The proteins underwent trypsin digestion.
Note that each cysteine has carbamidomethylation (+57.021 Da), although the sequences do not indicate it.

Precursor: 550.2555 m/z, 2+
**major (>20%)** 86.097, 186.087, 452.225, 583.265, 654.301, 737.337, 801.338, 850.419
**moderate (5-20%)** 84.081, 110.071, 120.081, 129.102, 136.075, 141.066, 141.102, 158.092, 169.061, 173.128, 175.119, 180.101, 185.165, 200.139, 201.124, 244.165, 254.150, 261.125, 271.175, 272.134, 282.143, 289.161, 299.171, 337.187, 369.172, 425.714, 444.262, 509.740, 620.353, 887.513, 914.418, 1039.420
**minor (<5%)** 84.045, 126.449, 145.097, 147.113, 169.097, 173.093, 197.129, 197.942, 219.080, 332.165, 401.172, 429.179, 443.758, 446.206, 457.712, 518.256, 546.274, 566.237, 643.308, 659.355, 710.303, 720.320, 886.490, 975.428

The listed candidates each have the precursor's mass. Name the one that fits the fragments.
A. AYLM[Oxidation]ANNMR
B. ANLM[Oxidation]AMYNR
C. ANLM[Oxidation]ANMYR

B

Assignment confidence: 0.99
Peak identities:
| m/z | ion |
|---|---|
| 175.119 | y1 |
| 289.161 | y2 |
| 452.225 | y3 |
| 583.265 | y4 |
| 654.301 | y5 |
| 801.338 | y6 |
| 401.172 | y6++ |
| 914.418 | y7 |
| 457.712 | y7++ |
| 186.087 | b2 |
| 299.171 | b3 |
| 446.206 | b4 |
| 272.134 | y2-NH3 |
| 566.237 | y4-NH3 |
| 737.337 | y6-CH4SO |
| 369.172 | y6-CH4SO++ |
| 850.419 | y7-CH4SO |
| 425.714 | y7-CH4SO++ |
| 169.061 | b2-NH3 |
| 282.143 | b3-NH3 |
| 429.179 | b4-NH3 |
| 158.092 | a2 |
| 271.175 | a3 |
| 518.256 | precursor-CH4SO++ |
| 219.080 | int M[Oxidation]A |
| 261.125 | int LM[Oxidation] |
| 332.165 | int LM[Oxidation]A |
| 86.097 | Imm-L/I |
| 136.075 | Imm-Y |